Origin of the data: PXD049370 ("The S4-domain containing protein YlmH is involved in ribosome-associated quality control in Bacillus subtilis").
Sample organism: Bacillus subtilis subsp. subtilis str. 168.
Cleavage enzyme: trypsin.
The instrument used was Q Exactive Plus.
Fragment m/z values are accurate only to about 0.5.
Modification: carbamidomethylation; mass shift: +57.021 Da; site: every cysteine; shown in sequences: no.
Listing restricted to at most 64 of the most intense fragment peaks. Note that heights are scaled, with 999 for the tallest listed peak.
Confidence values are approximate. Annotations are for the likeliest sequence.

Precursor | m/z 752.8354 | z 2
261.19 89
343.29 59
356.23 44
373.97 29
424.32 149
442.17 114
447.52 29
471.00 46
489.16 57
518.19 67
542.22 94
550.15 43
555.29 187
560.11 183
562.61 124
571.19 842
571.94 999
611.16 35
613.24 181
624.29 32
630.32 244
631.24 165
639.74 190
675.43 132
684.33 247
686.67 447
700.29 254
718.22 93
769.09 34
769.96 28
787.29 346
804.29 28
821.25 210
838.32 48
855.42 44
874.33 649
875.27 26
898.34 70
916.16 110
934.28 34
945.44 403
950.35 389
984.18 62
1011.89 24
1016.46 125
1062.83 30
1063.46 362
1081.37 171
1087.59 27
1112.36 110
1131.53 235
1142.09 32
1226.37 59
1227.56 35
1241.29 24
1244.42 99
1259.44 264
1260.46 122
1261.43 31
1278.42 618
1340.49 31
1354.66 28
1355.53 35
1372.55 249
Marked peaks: 571.19: y4, 874.33: y7, 1278.42: y11, 945.44: y8, 1063.46: b10-H2O, 787.29: y6, 700.29: y5, 1131.53: y10, 639.74: y11²⁺, 560.11: b5, 613.24: b6-H2O, 1081.37: b10, 424.32: y3, 675.43: y12²⁺, 1016.46: y9, 1244.42: b11, 542.22: b5-H2O, 718.22: b7, 261.19: y2, 1226.37: b11-H2O, 489.16: b4, 471.00: b4-H2O, 356.23: b3-H2O, 1227.56: b11-H2O iso1, 934.28: b9, 1340.49: b12-H2O, 875.27: y7 iso1
Peptide: [+42.0106]-LAM[+15.9949]DAASSEFYNK 45%
Measured neutral mass: 1503.656 Da